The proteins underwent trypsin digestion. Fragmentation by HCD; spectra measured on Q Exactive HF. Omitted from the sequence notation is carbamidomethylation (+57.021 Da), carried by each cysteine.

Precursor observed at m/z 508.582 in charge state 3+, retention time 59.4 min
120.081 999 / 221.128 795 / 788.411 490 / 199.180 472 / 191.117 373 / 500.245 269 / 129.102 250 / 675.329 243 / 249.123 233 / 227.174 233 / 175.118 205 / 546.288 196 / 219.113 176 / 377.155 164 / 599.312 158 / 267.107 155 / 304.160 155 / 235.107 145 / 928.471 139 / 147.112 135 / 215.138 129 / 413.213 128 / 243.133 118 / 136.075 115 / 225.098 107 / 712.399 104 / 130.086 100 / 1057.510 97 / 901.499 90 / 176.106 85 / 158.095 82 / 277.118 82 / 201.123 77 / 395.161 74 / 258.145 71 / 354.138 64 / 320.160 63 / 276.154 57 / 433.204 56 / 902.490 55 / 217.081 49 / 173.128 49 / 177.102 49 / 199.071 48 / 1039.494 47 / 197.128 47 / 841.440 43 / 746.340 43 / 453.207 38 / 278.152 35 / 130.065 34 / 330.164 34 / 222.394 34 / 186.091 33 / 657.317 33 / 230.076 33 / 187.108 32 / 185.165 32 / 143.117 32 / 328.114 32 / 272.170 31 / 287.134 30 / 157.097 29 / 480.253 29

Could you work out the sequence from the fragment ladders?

Precursor m/z 508.582, charge 3+, neutral mass 1522.724 Da.

Series: y; read from: C-terminus; start: water plus a proton (19.018):
y1 147.112: +128.094 = K
y2 276.154: +129.042 = E
y3 413.213: +137.059 = H
y4 500.245: +87.032 = S
y5 599.312: +99.067 = V
y6 712.399: +113.087 = L/I
y7 841.440: +129.041 = E
y8 928.471: +87.031 = S
y9 1057.510: +129.039 = E
From the last y ion up to MH+: 466.22 = an unassigned stretch

b ions, from the N-terminus, starting at a proton (1.007):
b2 249.123: +248.116 = a gap that could be F + T
b3 320.160: +71.037 = A

The complement of y 1057.510 lies 147.07 from b 320.160: F

Putting the steps together: [248.116]AFESELVSHEK. This is not a full sequence. Each L may be isoleucine.

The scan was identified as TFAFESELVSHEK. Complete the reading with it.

Gap 248.116 -> TF (248.116)
Total: 1522.730 Da calculated, 1522.724 Da from the precursor.

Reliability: very strong, 99%
Interpreted peaks: 120.08 = Imm-F, 221.13 = a2, 500.25 = y4, 129.10 = y1-H2O, 249.12 = b2, 599.31 = y5, 928.47 = y8, 147.11 = y1, 413.21 = y3, 712.40 = y6, 130.09 = y1-NH3, 1057.51 = y9, 258.15 = y2-H2O, 354.14 = int. SHE, 320.16 = b3, 276.15 = y2, 1039.49 = y9-H2O, 841.44 = y7, 453.21 = int. VSHE, 330.16 = int. SEL